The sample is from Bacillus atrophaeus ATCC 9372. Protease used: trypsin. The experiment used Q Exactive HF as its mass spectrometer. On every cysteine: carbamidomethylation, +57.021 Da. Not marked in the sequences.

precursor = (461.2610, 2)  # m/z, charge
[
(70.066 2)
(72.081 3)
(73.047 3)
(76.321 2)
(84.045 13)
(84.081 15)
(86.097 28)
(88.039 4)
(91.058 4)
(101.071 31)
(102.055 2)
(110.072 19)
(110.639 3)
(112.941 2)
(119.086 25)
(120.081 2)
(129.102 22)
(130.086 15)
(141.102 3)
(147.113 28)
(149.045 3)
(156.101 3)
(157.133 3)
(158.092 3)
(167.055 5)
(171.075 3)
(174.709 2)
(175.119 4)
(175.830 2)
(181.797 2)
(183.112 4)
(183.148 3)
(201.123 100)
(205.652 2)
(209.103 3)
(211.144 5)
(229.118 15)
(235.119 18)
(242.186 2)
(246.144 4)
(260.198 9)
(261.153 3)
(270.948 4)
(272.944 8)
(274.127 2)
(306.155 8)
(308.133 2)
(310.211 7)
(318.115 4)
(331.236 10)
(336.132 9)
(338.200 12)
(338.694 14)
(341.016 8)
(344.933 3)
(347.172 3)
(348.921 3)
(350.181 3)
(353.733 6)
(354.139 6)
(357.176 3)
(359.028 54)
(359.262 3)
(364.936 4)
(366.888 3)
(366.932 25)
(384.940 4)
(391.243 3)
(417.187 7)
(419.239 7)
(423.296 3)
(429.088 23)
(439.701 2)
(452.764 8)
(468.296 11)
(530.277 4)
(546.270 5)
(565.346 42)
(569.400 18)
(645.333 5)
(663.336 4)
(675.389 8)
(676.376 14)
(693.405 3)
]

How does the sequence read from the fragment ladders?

The precursor's neutral mass is 920.507 Da, given m/z 461.2610 and charge 2+.

y-ion series, C-terminus onward, starting at 19.018 (water plus a proton):
y1 147.113: +128.095 = K
y2 260.198: +113.085 = L/I
y3 331.236: +71.038 = A
y4 468.296: +137.060 = H
y5 565.346: +97.050 = P
y6 693.405: +128.059 = Q
From the final y ion to the full peptide (MH+): 228.11 = a gap (could be D + L/I, or E + V, or M + P, in either order)

The b ladder begins at 1.007 (a proton) and is read from the N-terminus:
b2 229.118: +228.111 = a gap (could be D + L/I, or E + V, or M + P, in either order)
b3 357.176: +128.058 = Q

The steps fix [228.111]QPHALK, where a mass stands for residues that they leave open. L stands for leucine or isoleucine, which have the same mass.

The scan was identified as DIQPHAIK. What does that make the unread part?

228.111 Da is DI, whose residues add up to 228.111.
The whole peptide comes to 920.508 Da, against 920.507 measured.

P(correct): 99%
Marked peaks: 70.066 imm P, 84.045 imm Q-NH3, 84.081 imm K-NH3, 86.097 imm L/I, 88.039 a1, 101.071 imm Q, 110.072 imm H, 129.102 y1-H2O, 130.086 y1-NH3, 147.113 y1, 201.123 a2, 229.118 b2, 242.186 y2-H2O, 260.198 y2, 306.155 int PHA, 331.236 y3, 338.694 y6-NH3^2, 357.176 b3, 419.239 int PHAI, 468.296 y4, 565.346 y5, 676.376 y6-NH3, 693.405 y6